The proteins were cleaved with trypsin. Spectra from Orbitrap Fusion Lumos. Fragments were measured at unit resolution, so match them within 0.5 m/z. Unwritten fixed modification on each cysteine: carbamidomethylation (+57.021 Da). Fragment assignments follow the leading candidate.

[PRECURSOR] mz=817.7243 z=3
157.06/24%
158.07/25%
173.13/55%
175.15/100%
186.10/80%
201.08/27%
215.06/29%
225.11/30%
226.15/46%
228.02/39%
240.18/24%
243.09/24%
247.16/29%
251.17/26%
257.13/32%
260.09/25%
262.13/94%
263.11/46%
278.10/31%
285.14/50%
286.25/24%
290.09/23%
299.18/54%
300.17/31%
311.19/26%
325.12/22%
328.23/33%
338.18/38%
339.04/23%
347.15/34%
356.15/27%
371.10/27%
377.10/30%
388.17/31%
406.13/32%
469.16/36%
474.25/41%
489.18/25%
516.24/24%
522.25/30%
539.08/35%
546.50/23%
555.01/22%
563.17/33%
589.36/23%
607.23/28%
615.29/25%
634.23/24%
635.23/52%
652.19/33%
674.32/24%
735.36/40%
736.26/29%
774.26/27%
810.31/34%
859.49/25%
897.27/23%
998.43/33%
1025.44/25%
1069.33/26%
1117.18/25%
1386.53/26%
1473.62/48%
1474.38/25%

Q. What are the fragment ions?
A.
175.15	y1
1473.62	y13
338.18	y2
810.31	y7
652.19	y5
998.43	y9
278.10	y4²⁺
774.26	y21³⁺
1386.53	y12
260.09	b2
615.29	b6
158.07	y1-NH3
243.09	b2-NH3
634.23	y5-H2O
157.06	y1-H2O
516.24	b5
897.27	y8

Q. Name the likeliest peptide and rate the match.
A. MKANAVLLHSCEVTSGTPGCYR
Probability correct: 99%
Runners-up: none found

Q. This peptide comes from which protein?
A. Outer membrane lipoprotein RcsF (rcsF, P69411), residues 99 to 120.

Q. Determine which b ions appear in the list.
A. b2, b5 and b6.